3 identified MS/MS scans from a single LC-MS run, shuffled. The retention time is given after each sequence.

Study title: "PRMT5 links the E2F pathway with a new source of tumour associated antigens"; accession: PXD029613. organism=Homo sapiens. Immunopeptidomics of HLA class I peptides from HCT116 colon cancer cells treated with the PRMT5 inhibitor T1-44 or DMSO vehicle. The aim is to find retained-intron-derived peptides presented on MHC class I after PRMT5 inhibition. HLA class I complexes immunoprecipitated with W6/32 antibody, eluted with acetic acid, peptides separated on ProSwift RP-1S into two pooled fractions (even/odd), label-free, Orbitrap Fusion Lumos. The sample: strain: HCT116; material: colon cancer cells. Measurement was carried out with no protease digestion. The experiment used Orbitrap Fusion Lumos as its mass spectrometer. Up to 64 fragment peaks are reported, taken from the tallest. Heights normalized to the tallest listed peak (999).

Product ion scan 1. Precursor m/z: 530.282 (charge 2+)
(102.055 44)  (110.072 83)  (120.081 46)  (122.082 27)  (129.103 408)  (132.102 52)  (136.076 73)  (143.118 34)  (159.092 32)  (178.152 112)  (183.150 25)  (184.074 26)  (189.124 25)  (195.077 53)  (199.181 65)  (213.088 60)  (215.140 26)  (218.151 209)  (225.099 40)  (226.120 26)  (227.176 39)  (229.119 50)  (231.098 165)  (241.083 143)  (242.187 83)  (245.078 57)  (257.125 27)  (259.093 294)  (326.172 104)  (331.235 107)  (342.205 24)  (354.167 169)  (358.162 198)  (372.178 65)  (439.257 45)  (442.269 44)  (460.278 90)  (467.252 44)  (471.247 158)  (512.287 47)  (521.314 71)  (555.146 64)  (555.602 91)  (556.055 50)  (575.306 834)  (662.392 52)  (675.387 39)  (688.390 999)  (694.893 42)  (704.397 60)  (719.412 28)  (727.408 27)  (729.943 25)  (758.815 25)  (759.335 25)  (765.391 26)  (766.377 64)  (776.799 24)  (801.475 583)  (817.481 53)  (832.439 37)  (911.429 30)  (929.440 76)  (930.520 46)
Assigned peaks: 218.15 y2 | 331.24 y3 | 460.28 y4 | 575.31 y5 | 688.39 y6 | 801.48 y7 | 930.52 y8 | 259.09 b2 | 372.18 b3 | 442.27 y4-H2O | 241.08 b2-H2O | 354.17 b3-H2O | 467.25 b4-H2O | 102.06 a1 | 231.10 a2 | 199.18 internal II-CO | 227.18 internal II | 229.12 internal ID | 242.19 internal LK | 245.08 internal DE | 342.21 internal IID | 358.16 internal IDE | 471.25 internal EIID
Ranked matches:
* EEIIDELKA 99%
Eluted at 62.6 min

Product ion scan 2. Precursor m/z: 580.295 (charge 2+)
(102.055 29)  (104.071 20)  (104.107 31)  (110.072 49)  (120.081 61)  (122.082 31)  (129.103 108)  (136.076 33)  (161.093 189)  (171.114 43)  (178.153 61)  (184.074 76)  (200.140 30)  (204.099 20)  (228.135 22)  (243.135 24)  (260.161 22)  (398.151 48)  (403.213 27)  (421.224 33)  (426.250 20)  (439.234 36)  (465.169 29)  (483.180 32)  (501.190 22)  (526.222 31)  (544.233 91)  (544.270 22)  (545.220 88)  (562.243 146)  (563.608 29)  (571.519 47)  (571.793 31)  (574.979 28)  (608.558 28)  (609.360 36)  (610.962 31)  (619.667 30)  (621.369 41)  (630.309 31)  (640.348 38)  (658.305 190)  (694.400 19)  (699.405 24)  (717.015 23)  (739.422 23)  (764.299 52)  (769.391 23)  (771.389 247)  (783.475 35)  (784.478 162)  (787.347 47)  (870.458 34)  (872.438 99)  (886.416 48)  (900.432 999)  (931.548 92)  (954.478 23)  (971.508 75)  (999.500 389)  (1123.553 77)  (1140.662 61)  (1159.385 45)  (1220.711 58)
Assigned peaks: 161.09 y2 | 260.16 y3 | 398.15 b3 | 545.22 b4 | 658.31 b5 | 771.39 b6 | 900.43 b7 | 999.50 b8 | 630.31 a5 | 872.44 a7 | 971.51 a8 | 171.11 internal VA | 243.14 internal LE | 102.06 imm. E | 110.07 imm. H | 120.08 imm. F
Ranked matches:
* MEHFLLEVAA 99%
Eluted at 71.9 min

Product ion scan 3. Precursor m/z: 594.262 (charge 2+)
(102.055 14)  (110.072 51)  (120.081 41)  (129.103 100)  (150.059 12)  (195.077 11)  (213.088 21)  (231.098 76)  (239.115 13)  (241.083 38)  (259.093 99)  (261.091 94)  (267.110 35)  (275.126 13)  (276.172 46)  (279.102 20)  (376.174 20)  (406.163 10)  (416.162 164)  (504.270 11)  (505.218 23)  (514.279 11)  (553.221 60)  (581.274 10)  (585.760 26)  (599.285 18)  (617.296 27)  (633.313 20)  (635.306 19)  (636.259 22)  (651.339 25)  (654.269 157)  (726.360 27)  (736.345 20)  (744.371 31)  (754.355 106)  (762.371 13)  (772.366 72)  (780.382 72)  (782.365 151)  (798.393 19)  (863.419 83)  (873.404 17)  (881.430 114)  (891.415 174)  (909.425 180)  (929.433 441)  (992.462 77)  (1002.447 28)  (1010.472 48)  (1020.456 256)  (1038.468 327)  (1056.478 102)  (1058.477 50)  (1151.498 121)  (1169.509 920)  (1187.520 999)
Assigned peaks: 150.06 y1 | 279.10 y2 | 416.16 y3 | 553.22 y4 | 654.27 y5 | 782.37 y6 | 929.43 y7 | 1058.48 y8 | 259.09 b2 | 406.16 b3 | 635.31 b5 | 772.37 b6 | 909.43 b7 | 1038.47 b8 | 261.09 y2-H2O | 636.26 y5-H2O | 241.08 b2-H2O | 617.30 b5-H2O | 754.36 b6-H2O | 891.42 b7-H2O | 1020.46 b8-H2O | 102.06 a1 | 231.10 a2 | 744.37 a6 | 881.43 a7 | 1010.47 a8 | 1187.52 parent | 239.12 internal TH | 267.11 internal HE | 275.13 internal HH | 276.17 internal FK | 376.17 internal THH | 504.27 internal KTHH | 505.22 internal THHE | 514.28 internal FKTH | 110.07 imm. H | 120.08 imm. F
Ranked matches:
* EEFKTHHEM 99%
Eluted at 26.5 min